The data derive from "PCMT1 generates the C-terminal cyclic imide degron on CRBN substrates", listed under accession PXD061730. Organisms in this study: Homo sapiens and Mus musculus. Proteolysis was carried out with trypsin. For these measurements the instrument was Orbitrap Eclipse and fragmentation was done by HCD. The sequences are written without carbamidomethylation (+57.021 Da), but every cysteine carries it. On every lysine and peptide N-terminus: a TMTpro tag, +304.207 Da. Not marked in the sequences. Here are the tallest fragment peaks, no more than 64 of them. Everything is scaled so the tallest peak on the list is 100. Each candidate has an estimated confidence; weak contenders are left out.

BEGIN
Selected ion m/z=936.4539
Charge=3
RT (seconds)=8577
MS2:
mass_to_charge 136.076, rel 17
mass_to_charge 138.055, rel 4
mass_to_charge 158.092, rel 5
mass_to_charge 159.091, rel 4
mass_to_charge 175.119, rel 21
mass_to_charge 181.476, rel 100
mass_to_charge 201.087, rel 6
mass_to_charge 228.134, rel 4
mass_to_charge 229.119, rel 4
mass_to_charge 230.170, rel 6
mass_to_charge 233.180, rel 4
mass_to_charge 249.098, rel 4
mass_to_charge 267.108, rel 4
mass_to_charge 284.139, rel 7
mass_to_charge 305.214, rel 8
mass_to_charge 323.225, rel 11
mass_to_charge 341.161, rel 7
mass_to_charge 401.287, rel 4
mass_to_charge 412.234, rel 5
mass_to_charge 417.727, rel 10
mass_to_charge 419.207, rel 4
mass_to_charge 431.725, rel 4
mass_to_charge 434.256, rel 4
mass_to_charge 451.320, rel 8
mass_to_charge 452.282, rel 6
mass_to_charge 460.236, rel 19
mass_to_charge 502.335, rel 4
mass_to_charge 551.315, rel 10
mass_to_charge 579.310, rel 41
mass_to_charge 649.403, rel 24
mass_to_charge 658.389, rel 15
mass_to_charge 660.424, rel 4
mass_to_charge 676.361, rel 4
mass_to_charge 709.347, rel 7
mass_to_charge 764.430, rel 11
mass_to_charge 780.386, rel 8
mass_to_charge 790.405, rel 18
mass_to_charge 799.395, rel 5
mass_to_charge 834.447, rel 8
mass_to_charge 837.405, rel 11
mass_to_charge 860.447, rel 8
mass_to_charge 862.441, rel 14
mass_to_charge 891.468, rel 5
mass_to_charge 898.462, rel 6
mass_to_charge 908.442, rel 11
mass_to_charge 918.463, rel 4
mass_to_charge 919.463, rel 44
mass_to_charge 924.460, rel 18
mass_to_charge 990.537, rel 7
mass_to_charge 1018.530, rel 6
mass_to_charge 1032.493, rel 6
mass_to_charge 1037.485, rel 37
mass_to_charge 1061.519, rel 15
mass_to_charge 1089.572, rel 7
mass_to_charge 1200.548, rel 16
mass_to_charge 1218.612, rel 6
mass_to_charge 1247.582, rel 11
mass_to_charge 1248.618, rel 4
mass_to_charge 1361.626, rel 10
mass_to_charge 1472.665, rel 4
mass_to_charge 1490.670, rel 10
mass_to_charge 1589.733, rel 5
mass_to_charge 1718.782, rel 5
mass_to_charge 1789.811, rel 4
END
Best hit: Q[-17.0265]YPWGVAEVENGEHCDFTILR [0.75]
Annotation:
* 919.463 = b5
* 579.310 = b2
* 649.403 = y5
* 175.119 = y1
* 924.460 = y7
* 136.076 = imm. Y
* 1061.519 = y8
* 862.441 = b4
* 1247.582 = y10
* 764.430 = y6
* 551.315 = a2
* 1361.626 = y11
* 1490.670 = y12
* 834.447 = a4
* 305.214 = tag ion
* 990.537 = a6
* 284.139 = internal-PW
* 1089.572 = b7
* 341.161 = internal-PWG
* 1218.612 = b8
* 201.087 = internal-AE
* 1018.530 = b6
* 891.468 = a5
* 1589.733 = y13
* 1718.782 = y14
* 158.092 = y1-NH3
* 401.287 = y3
* 1472.665 = y12-H2O
* 249.098 = internal-EH-H2O
* 159.091 = imm. W
* 228.134 = internal-GVA
* 676.361 = b3
* 502.335 = y4
* 1789.811 = y15
* 229.119 = internal-EV
* 267.108 = internal-EH